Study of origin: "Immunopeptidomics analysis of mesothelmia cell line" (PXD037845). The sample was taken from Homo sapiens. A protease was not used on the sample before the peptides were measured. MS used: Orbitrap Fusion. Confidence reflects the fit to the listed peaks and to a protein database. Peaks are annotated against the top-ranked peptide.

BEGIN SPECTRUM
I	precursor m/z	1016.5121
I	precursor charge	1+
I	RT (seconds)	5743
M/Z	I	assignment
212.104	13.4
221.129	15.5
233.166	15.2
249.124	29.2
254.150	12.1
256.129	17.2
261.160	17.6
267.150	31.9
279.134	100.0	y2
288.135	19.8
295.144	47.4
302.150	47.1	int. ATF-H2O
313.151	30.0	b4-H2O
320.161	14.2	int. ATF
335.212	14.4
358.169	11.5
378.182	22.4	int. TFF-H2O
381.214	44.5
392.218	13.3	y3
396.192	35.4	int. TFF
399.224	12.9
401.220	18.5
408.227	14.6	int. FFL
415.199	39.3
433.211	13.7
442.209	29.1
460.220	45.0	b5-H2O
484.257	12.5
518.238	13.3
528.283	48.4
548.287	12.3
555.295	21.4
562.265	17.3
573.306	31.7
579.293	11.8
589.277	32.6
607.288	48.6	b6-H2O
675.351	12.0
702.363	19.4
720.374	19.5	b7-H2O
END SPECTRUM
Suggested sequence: GTATFFLPY - highly likely
Modified residues: none
Explained intensity: 38%
Backbone bonds with an ion: 2 of 8
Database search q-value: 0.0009
Organism: Homo sapiens
Measured neutral mass: 1015.505 Da
Stretches of unproven order: G1-F6, P8-Y9